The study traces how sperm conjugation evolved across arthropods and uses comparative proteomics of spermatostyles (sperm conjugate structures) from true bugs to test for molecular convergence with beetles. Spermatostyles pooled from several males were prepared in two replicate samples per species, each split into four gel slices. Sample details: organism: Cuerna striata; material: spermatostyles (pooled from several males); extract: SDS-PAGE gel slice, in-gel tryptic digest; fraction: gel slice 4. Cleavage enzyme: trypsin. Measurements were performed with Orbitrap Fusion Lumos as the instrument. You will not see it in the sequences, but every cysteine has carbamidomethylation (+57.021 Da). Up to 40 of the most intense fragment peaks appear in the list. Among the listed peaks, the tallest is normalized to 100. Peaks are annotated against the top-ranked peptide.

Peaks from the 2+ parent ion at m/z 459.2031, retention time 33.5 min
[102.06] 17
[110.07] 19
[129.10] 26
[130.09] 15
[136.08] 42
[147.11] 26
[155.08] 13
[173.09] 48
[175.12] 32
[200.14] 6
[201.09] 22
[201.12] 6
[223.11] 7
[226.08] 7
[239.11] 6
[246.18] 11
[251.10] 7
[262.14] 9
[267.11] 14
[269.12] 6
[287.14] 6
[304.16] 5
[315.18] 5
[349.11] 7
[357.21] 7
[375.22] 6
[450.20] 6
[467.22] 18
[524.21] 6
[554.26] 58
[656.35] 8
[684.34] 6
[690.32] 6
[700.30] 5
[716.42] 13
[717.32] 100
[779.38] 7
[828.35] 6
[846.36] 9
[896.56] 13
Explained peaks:
ion	m/z
y1 +R	175.12
y2 +E	304.16
y3 +Y	467.22
y4 +S	554.26
y5 +Y	717.32
y6 +E	846.36
b2 +AE	201.09
y2-17	287.14
y5-17	700.30
y6-18	828.35
a2	173.09
precursor-18(2+)	450.20
internal-YS-28	223.11
internal-YS	251.10
E immonium	102.06
Y immonium	136.08
Ranking:
1) AEYSYER (prob. 0.99)
PTMs: none
Elemental formula: C40H56N10O15
Monoisotopic mass: 916.3927 Da
Share of listed intensity explained: 61%
Measured neutral mass: 916.392 Da
Order not fixed by the main ion series: none